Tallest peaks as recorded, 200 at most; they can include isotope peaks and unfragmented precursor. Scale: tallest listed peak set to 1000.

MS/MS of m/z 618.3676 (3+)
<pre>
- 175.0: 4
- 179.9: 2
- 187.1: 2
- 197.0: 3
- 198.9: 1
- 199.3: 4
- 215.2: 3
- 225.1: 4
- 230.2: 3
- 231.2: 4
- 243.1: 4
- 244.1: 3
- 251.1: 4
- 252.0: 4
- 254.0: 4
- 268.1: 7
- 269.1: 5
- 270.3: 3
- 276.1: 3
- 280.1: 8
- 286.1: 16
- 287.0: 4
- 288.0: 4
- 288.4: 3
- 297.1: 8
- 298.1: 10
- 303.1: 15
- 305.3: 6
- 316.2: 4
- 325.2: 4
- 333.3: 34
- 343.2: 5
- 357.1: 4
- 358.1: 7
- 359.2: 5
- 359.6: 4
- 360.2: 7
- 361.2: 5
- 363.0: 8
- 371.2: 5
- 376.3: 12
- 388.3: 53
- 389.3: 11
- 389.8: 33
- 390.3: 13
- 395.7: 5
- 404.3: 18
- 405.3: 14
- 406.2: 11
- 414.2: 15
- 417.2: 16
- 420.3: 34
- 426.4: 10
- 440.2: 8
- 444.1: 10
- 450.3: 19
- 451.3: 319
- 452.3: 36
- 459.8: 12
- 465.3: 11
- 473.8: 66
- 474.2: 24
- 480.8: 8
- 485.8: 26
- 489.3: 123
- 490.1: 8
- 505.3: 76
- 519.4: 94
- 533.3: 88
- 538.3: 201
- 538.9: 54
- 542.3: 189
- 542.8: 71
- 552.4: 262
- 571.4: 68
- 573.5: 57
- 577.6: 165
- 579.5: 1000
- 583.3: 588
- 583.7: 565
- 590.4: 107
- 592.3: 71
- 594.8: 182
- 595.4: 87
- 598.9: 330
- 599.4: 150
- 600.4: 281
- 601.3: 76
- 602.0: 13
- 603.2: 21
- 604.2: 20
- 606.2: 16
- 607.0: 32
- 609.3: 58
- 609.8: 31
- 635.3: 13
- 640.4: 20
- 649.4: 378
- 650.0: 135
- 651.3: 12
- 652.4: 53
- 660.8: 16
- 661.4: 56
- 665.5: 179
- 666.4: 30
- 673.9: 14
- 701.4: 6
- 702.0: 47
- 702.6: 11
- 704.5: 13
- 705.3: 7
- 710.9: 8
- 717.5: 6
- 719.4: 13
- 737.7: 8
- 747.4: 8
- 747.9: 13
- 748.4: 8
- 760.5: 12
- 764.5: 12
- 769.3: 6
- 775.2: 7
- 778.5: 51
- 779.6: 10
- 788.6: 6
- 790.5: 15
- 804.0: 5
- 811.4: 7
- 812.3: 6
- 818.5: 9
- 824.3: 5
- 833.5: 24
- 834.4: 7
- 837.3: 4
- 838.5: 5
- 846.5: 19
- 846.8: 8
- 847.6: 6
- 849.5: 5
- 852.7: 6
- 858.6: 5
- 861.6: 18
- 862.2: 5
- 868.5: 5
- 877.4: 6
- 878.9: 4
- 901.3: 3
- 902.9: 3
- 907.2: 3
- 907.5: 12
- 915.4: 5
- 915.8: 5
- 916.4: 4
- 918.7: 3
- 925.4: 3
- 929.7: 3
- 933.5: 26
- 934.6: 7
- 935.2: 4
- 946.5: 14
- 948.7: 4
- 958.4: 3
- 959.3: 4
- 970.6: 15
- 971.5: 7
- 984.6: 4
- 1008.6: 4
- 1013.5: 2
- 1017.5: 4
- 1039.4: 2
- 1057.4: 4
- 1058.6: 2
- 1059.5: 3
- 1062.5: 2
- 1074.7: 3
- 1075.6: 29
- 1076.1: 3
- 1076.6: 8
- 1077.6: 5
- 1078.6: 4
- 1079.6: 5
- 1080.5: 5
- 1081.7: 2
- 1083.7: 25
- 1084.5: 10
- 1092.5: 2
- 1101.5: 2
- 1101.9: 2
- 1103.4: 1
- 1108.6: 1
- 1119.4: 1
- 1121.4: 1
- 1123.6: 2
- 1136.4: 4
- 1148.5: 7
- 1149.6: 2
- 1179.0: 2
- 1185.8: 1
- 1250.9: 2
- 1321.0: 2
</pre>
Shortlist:
* [TMTpro]-TAIENLEIDK[TMTpro]V: good, 90%
Modifications: a TMTpro tag on the N-terminus and a TMTpro tag on K10 | Elemental formula: C70[13C]14H143N15[15N]4O26 | Calculated monoisotopic mass: 1852.0803 Da | Precursor mass error: +0.4 ppm | Matched intensity: 14% | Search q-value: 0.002 | Protein's organism: Streptomyces formicae | Measured neutral mass: 1852.081 Da | Residues the ladder does not order: T1-I3, E4-N5, K10-V11
Ions assigned:
y3 665.5
y3^2 333.3
y4 778.5
y4^2 389.8
b3 590.4
b5 833.5
b6^2 473.8
b7 1075.6
b7^2 538.3
b8^2 594.8
b9^2 652.4
y2-17 533.3
y3 isotope 666.4
y4 isotope 779.6
b5 isotope 834.4

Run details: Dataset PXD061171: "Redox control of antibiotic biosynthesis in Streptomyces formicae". This one is from Streptomyces formicae. The sample: material: whole-cell biomass; medium: SFM agar; time: 5 days growth. Cleavage enzyme: trypsin. Which instrument and fragmentation? Orbitrap Eclipse and CID. Fragments were measured at unit resolution, so match them within 0.5 m/z.